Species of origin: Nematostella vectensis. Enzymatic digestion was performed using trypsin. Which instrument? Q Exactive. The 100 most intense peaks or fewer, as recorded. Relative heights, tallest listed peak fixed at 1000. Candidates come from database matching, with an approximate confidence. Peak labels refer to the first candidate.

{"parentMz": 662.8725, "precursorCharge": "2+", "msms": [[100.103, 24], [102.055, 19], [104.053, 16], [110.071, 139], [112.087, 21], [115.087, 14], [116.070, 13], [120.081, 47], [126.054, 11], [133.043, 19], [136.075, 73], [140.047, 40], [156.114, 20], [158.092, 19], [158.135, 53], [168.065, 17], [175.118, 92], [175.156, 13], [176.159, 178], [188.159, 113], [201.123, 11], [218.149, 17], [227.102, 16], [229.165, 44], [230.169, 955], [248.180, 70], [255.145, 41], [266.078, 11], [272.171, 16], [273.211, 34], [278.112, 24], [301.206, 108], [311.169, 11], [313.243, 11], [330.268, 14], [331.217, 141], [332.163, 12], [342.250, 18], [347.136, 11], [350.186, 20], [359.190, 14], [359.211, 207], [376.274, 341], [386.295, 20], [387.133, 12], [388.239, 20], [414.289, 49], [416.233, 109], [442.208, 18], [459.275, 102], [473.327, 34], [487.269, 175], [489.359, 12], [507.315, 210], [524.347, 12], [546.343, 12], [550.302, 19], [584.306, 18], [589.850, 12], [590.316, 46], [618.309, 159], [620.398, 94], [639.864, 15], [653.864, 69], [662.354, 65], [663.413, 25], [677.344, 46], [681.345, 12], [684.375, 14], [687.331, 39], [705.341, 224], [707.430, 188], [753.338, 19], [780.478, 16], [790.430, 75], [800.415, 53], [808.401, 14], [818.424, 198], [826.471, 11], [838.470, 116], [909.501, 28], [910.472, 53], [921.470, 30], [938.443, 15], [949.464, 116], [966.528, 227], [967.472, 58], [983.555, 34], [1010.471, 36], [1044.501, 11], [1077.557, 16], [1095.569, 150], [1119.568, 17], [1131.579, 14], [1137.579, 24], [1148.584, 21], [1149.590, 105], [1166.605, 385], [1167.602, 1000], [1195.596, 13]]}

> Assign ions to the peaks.
376.274 [y1 +K(tmt)] | 507.315 [y2 +M] | 620.398 [y3 +L] | 707.430 [y4 +S] | 838.470 [y5 +M] | 909.501 [y6 +A] | 966.528 [y7 +G] | 359.211 [b1 +(tmt)-E] | 416.233 [b2 +G] | 487.269 [b3 +A] | 618.309 [b4 +M] | 705.341 [b5 +S] | 818.424 [b6 +L] | 949.464 [b7 +M] | 687.331 [b5-H2O] | 800.415 [b6-H2O] | 331.217 [a1] | 388.239 [a2] | 459.275 [a3] | 590.316 [a4] | 677.344 [a5] | 790.430 [a6] | 921.470 [a7] | 653.864 [precursor-H2O++] | 332.163 [int MSL] | 347.136 [int GAMS] | 102.055 [immonium E] | 104.053 [immonium M] | 230.169 [intact tag]

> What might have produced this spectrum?
(tmt)-EGAMSLMK(tmt)
Posterior probability: 99%

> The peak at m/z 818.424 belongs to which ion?
Assignment for m/z 818.424: b6, i.e. the first 6 residues (EGAMSL), charge 1+.

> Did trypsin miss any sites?
The peptide contains none.